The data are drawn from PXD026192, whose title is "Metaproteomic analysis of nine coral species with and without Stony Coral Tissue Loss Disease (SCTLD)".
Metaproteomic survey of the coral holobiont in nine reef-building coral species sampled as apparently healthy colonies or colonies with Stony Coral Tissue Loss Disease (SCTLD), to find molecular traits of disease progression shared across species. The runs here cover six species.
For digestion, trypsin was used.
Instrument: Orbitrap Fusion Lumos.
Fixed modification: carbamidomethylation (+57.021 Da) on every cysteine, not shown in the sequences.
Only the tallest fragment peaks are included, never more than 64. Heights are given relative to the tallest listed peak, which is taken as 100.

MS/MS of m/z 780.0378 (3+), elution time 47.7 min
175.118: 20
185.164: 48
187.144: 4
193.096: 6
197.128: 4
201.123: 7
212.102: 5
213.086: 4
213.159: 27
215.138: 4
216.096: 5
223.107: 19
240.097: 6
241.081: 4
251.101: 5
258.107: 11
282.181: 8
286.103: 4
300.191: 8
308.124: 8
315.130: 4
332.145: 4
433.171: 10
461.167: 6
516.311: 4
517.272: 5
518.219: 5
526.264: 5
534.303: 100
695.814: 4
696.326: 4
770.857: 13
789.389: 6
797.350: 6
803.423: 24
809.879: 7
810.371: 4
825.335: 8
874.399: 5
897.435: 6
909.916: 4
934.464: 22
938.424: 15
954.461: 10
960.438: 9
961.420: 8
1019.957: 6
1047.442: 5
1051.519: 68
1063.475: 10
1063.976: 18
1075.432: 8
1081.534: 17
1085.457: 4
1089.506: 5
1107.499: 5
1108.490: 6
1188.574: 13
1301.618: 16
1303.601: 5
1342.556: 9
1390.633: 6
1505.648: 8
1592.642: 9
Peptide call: VLSYGAELDSDHPGFTDPVYR
Est. probability: 99%
Mods: none | Monoisotopic mass: 2337.0913 Da
Matched peaks:
175.118: y1
185.164: a2
197.128: internal-PV
201.123: internal-LS
213.086: internal-DP
213.159: b2
223.107: internal-SY-CO
240.097: internal-GAE-H2O
251.101: internal-SY
258.107: internal-GAE
282.181: b3-H2O
300.191: b3
308.124: internal-SYG
517.272: y4-NH3
518.219: internal-PGFTD
526.264: y9++
534.303: y4
695.814: y12++
809.879: y14++
874.399: y15++
897.435: y7
909.916: y16++
938.424: y17++
954.461: y8
1019.957: y18++
1051.519: y9
1063.475: y19++
1063.976: y19++ isotope
1188.574: y10
1303.601: y11
1390.633: y12
1505.648: y13